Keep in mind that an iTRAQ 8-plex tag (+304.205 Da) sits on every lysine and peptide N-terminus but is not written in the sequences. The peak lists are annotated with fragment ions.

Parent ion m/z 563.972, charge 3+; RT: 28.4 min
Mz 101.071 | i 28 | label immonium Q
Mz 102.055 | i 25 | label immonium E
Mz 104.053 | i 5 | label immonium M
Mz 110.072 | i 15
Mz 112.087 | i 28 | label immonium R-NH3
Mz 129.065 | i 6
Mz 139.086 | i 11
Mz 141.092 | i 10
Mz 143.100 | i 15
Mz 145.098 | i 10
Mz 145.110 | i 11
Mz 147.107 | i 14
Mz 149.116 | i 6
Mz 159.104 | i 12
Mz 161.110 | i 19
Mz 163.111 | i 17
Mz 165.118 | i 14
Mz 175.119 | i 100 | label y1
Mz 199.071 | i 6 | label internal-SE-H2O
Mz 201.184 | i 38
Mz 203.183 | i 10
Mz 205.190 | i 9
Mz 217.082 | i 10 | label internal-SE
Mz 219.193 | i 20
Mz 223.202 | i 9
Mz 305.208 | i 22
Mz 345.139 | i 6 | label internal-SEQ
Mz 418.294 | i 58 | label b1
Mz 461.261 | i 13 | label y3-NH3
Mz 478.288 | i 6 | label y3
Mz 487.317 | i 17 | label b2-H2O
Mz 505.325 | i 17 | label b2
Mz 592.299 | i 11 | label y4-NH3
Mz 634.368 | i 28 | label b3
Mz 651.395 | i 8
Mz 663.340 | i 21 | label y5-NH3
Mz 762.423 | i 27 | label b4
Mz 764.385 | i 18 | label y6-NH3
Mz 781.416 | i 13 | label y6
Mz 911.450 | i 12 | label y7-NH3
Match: ISEQFTAMFRR (confidence 0.99)
Calculated monoisotopic mass: 1688.8975 Da | Bond coverage: 7 of 10 | Neutral mass: 1688.894 Da | Order not fixed by the main ion series: T6-M8, F9-R10

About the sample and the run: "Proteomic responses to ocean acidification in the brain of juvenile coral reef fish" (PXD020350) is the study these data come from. Sample: Acanthochromis polyacanthus. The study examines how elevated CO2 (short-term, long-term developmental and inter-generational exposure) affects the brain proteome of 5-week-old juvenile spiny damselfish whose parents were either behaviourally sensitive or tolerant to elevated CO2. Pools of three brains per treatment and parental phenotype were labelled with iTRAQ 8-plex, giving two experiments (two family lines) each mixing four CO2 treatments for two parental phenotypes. Conditions of this sample: material: whole brain; time: juvenile, 5 weeks old; extract: protein, tryptic peptides, SCX fractionated; mixed channels: control and elevated CO2 (short-term, long-term, inter-generational) for sensitive and tolerant parental phenotypes. Cleavage enzyme: trypsin. The instrument used was Q Exactive HF.